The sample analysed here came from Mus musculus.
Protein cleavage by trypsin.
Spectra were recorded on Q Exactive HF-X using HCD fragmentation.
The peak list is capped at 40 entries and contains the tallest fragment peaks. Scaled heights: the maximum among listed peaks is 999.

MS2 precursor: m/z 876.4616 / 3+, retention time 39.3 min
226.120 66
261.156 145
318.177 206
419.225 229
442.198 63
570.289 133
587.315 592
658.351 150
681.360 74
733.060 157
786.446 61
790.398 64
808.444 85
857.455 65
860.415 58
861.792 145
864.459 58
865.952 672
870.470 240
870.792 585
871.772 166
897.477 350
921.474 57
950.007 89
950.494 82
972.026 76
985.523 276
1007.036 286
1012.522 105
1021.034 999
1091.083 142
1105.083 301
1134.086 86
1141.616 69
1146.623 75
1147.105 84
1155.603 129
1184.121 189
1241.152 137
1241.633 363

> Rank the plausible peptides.
1) TTIDRAKPVWYAGRDPAAAPATGNK: 0.99

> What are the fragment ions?
y(2) 261.156, y(3) 318.177, y(4) 419.225, b(5)-NH3 570.289, b(5) 587.315, b(6) 658.351, b(7) 786.446, b(14)++ 808.444, b(15)++ 865.952, p-H2O+++ 870.470, p-NH3+++ 870.792, y(10) 897.477, y(18)++ 921.474, b(17)++ 950.007, b(18)++ 985.523, b(19)++ 1021.034, b(21)++ 1105.083, b(22)-NH3++ 1147.105, b(22)++ 1155.603, b(23)++ 1184.121, b(24)++ 1241.152

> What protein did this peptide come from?
2-oxoglutarate dehydrogenase complex component E1 (Ogdh, Q60597), residues 975 to 999.

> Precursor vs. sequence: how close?
Theoretical m/z = 876.4611, thus error = +0.5 ppm.

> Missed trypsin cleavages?
Yes, 2: after R5 and R14.